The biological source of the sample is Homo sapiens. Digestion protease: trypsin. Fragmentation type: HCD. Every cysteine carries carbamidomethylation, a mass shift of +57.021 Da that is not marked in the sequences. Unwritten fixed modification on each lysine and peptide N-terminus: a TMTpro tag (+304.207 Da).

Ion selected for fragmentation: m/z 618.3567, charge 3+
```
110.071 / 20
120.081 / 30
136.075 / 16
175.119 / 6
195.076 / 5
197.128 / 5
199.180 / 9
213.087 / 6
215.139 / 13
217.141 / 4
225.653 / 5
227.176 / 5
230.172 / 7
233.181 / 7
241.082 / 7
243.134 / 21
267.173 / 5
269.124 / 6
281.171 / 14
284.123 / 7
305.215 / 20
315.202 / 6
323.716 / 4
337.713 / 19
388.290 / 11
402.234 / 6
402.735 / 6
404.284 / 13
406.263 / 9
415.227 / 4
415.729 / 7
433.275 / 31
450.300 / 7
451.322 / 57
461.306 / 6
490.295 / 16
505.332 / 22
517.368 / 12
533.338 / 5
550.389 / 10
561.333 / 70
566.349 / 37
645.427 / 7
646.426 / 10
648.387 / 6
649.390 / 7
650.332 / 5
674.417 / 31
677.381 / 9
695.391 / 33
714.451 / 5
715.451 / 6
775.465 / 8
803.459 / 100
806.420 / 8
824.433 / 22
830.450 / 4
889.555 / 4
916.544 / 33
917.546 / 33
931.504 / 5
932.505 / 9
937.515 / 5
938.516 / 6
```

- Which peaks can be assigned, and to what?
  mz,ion
451.322,y1 +K
566.349,y2 +D
695.391,y3 +E
824.433,y4 +E
937.515,y5 +L
433.275,b1 +Q
561.333,b2 +Q
674.417,b3 +L
803.459,b4 +E
916.544,b5 +L
677.381,y3-18
806.420,y4-18
533.338,a2
646.426,a3
775.465,a4
199.180,internal LL-28
215.139,internal LE-28
227.176,internal LL
243.134,internal LE
305.215,intact tag
917.546,b5+i
938.516,y5+i

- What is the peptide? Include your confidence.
  QQLELLEEDK
Est. probability: 99%

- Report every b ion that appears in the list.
  b1, b2, b3, b4 and b5.